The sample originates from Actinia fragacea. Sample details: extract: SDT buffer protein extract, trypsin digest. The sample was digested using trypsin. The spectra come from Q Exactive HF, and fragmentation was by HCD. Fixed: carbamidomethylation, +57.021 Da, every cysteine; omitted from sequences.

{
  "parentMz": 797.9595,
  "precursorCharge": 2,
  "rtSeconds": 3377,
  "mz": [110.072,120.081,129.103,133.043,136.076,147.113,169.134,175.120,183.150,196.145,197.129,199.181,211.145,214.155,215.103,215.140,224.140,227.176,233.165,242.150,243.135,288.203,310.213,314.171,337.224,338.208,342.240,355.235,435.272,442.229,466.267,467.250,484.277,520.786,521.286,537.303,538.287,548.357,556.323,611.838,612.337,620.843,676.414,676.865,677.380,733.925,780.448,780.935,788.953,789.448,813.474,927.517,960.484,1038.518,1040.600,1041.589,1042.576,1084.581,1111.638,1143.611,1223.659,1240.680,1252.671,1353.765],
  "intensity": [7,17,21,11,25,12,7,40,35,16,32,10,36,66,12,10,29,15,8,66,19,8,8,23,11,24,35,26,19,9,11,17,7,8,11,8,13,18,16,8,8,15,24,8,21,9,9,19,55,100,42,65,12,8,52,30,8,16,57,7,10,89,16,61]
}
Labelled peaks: 175.12 (y1 +R) | 288.20 (y2 +I) | 435.27 (y3 +F) | 548.36 (y4 +L) | 676.41 (y5 +Q) | 813.47 (y6 +H) | 927.52 (y7 +N) | 1040.60 (y8 +L) | 1111.64 (y9 +A) | 556.32 (y9^2) | 1240.68 (y10 +E) | 620.84 (y10^2) | 1353.77 (y11 +I) | 677.38 (y11^2) | 733.93 (y12^2 +L) | 242.15 (b2 +QL) | 355.24 (b3 +I) | 484.28 (b4 +E) | 1223.66 (y10-NH3) | 611.84 (y10-H2O^2) | 612.34 (y10-NH3^2) | 224.14 (b2-H2O) | 337.22 (b3-H2O) | 338.21 (b3-NH3) | 466.27 (b4-H2O) | 467.25 (b4-NH3) | 537.30 (b5-H2O) | 538.29 (b5-NH3) | 1143.61 (b10-NH3) | 214.16 (a2) | 788.95 (precursor-H2O^2) | 789.45 (precursor-NH3^2) | 199.18 (int. LI-CO) | 215.14 (int. IE-CO) | 227.18 (int. LI) | 243.14 (int. IE) | 314.17 (int. IEA) | 110.07 (H immonium) | 120.08 (F immonium)
Call: QLIEALNHQLFIR
Probability correct: 99%
Not ruled out: none
Formula: C73H119N21O19
Intensity explained: 73%
Measured neutral mass: 1593.904 Da
Order not fixed by the main ion series: none